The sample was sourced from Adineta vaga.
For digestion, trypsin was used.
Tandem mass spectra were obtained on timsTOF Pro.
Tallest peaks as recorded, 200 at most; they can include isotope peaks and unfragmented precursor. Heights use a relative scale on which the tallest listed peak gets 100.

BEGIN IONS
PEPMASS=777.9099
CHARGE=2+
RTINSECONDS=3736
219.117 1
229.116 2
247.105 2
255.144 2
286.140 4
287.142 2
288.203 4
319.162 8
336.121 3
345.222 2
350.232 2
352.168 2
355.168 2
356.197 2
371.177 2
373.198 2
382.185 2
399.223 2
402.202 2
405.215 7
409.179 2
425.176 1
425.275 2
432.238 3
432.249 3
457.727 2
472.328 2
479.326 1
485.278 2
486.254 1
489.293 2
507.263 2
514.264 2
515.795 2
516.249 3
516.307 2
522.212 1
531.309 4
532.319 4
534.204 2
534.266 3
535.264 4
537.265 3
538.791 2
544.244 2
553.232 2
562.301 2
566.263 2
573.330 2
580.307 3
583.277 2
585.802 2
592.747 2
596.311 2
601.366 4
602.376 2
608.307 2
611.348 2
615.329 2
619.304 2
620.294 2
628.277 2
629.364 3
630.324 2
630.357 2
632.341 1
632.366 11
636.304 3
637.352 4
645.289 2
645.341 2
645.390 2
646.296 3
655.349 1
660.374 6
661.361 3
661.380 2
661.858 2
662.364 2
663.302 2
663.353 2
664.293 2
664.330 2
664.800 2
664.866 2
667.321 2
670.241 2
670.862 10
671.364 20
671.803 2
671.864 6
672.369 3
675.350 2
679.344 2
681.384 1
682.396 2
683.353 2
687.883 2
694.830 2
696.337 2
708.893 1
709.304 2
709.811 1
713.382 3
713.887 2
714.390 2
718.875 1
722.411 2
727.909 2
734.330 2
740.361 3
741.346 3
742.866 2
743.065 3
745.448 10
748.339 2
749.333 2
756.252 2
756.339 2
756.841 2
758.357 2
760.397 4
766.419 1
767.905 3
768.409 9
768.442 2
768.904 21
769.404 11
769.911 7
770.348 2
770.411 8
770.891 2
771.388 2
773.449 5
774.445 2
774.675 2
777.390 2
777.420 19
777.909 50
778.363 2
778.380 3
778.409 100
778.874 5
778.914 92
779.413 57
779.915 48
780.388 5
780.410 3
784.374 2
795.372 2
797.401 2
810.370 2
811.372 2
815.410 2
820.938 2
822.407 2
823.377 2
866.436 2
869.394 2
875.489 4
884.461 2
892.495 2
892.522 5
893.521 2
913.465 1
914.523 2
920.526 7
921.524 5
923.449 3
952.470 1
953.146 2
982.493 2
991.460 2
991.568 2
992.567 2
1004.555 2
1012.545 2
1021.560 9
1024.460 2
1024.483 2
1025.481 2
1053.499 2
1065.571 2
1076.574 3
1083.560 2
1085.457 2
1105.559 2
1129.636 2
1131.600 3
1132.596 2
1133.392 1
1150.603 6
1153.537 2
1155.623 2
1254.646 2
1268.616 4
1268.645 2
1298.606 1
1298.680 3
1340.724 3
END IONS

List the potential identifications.
EKFEEFITVIN[Deamidated]GK, fairly confident

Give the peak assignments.
777.909 prec^2, 768.904 prec-H2O^2, 632.366 y6, 769.404 prec-H2O^2+i, 745.448 y7, 1021.560 y9, 770.411 prec-H2O^2+3i, 319.162 y3, 769.911 prec-H2O^2+2i, 405.215 b3, 1150.603 y10, 892.522 y8, 531.309 y5, 286.140 internal-IN[Deamidated]G, 875.489 y8-NH3, 432.249 y4, 713.382 y12^2, 923.449 b7, 516.249 b4-H2O, 534.266 b4, 663.302 b5, 810.370 b6, 893.521 y8+i, 714.390 y12^2+2i, 1105.559 b9-H2O, 287.142 internal-IN[Deamidated]G+i, 713.887 y12^2+i, 696.337 b12-NH3^2, 811.372 b6+i, 645.289 b5-H2O, 553.232 internal-FEEF, 615.329 y6-NH3

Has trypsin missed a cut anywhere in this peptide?
Missed cleavages: 1; C-terminal to K2.

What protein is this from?
26S proteasome non-ATPase regulatory subunit 4 (EDS130_LOCUS21575, A0A813V096, Adineta ricciae), residues 149 to 161; the same sequence is also encoded elsewhere (other genes: 7).

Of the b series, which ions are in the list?
b3, b4, b5, b6 and b7.